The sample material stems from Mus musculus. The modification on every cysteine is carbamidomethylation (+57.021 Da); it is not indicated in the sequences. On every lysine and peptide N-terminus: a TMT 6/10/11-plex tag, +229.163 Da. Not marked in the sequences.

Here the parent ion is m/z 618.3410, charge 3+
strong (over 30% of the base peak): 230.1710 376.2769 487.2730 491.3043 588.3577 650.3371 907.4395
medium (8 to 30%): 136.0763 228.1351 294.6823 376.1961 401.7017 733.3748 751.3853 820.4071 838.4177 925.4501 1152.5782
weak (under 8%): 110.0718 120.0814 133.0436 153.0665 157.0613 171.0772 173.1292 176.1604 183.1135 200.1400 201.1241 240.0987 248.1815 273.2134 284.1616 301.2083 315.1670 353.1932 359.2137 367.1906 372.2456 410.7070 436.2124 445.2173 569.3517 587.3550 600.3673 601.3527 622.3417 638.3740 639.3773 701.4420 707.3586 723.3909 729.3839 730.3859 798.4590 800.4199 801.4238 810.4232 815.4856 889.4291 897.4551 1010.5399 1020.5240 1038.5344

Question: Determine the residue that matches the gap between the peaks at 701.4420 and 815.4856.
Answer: The residue mass of asparagine (N) is 114.0429, which matches the gap of 114.0436.

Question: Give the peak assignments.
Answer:
* 376.2769 = y1 +K
* 491.3043 = y2 +D
* 588.3577 = y3 +P
* 294.6823 = y3++
* 701.4420 = y4 +L
* 815.4856 = y5 +N
* 301.2083 = b1 +A
* 372.2456 = b2 +A
* 487.2730 = b3 +N(deam)
* 650.3371 = b4 +Y
* 751.3853 = b5 +T
* 838.4177 = b6 +S
* 925.4501 = b7 +S
* 1038.5344 = b8 +L
* 1152.5782 = b9 +N
* 798.4590 = y5-NH3
* 733.3748 = b5-H2O
* 820.4071 = b6-H2O
* 907.4395 = b7-H2O
* 1020.5240 = b8-H2O
* 273.2134 = a1
* 622.3417 = a4
* 723.3909 = a5
* 810.4232 = a6
* 897.4551 = a7
* 1010.5399 = a8
* 173.1292 = int SL-CO
* 183.1135 = int SL-H2O
* 200.1400 = int LN-CO
* 201.1241 = int SL
* 228.1351 = int LN
* 315.1670 = int SLN
* 136.0763 = Y immonium
* 230.1710 = whole tag

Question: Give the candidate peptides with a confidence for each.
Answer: {"AAN(deam)YTSSLNLPDK": "secure"}

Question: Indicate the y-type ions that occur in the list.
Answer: y1, y2, y3, y4 and y5.

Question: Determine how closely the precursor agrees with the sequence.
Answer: +1.5 ppm, based on a calculated m/z of 618.3401.

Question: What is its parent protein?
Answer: Semaphorin-4D (Sema4d, O09126), residues 377 to 389.